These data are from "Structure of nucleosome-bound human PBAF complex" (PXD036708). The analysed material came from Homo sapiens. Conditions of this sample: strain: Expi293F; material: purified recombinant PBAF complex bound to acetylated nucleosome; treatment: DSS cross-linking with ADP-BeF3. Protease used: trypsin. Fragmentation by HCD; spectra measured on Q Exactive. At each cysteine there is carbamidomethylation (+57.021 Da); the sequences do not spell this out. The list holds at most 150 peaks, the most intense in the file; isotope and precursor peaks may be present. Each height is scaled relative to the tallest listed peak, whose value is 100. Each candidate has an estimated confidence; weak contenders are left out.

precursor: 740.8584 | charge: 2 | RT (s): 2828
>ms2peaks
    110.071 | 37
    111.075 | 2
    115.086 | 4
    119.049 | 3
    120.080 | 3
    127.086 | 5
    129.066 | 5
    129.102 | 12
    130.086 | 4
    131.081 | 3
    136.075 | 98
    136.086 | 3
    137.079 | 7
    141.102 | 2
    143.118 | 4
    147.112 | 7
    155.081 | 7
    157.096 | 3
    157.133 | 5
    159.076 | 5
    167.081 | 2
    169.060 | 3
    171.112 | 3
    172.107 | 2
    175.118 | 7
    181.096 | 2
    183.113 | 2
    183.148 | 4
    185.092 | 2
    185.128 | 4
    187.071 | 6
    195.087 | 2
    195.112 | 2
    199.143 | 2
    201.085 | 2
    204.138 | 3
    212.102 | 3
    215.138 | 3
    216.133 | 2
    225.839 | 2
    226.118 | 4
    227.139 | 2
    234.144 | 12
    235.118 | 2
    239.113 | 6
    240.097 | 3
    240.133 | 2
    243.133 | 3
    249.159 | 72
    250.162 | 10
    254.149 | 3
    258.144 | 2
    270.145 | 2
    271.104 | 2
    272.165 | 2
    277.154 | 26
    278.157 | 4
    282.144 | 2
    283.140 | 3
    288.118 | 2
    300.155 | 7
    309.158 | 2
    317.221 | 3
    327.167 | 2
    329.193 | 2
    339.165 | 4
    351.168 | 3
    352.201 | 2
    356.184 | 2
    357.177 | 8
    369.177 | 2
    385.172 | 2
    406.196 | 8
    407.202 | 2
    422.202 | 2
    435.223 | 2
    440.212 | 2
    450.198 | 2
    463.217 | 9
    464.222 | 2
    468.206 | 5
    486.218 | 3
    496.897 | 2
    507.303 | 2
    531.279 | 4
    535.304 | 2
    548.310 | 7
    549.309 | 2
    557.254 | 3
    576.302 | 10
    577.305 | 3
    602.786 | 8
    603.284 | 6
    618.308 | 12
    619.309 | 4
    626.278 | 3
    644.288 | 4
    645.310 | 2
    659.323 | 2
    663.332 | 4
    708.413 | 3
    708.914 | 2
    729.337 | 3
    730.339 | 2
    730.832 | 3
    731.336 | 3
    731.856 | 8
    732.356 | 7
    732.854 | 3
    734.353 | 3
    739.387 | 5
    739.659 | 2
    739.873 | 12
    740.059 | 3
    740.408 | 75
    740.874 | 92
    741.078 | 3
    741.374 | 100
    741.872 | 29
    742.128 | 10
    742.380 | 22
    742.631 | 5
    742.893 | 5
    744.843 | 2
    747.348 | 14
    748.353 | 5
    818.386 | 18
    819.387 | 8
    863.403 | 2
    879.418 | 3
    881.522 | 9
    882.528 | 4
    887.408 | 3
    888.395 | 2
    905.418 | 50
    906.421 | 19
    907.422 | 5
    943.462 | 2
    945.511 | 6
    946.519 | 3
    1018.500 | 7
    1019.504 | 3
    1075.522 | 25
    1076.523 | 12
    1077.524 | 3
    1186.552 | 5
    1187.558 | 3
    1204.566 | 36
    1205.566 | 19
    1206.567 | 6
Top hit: YIEGLSAESN(-nh3)SISK
Confidence in the match: 0.70
Measured neutral mass: 1479.702 Da
Fragment annotation:
- 136.075: Y immonium
- 249.159: a2
- 905.418: y9
- 1204.566: y12
- 277.154: b2
- 1075.522: y11
- 906.421: y9 iso1
- 1205.566: y12 iso1
- 818.386: y8
- 747.348: y7
- 129.102: y1-H2O
- 1076.523: y11 iso1
- 618.308: y6
- 234.144: y2
- 576.302: b5
- 250.162: a2 iso1
- 463.217: b4
- 602.786: y12²⁺
- 406.196: b3
- 731.856: parent-H2O²⁺
- 819.387: y8 iso1
- 300.155: int IEG
- 137.079: Y immonium iso1
- 147.112: y1
- 548.310: a5
- 732.356: parent-H2O²⁺ iso1
- 1018.500: y10
- 187.071: int EG
- 603.284: y12²⁺ iso1
- 1206.567: y12 iso2
- 1186.552: y12-H2O
- 907.422: y9 iso2
- 748.353: y7 iso1
- 159.076: int SA
- 130.086: y1-NH3
- 531.279: y5
- 663.332: b6
- 619.309: y6 iso1
- 143.118: int GL-CO
- 278.157: b2 iso1
- 577.305: b5 iso1
- 1187.558: y12-H2O iso1
- 169.060: int EG-H2O
- 131.081: int SA-CO
- 1019.504: y10 iso1
- 1077.524: y11 iso2
- 243.133: int IE
- 887.408: y9-H2O
- 732.854: parent-H2O²⁺ iso2
- 729.337: y7-H2O
- 171.112: int GL
- 215.138: int IE-CO
- 282.144: int IEG-H2O
- 549.309: a5 iso1
- 407.202: b3 iso1
- 385.172: int SN(-nh3)SI
- 216.133: y2-H2O
- 659.323: y13²⁺
- 288.118: int SAE
- 464.222: b4 iso1
- 730.339: y7-H2O iso1
- 240.133: int GLS-H2O
- 201.085: int AE
- 258.144: int GLS
- 888.395: y9-NH3
- 435.223: a4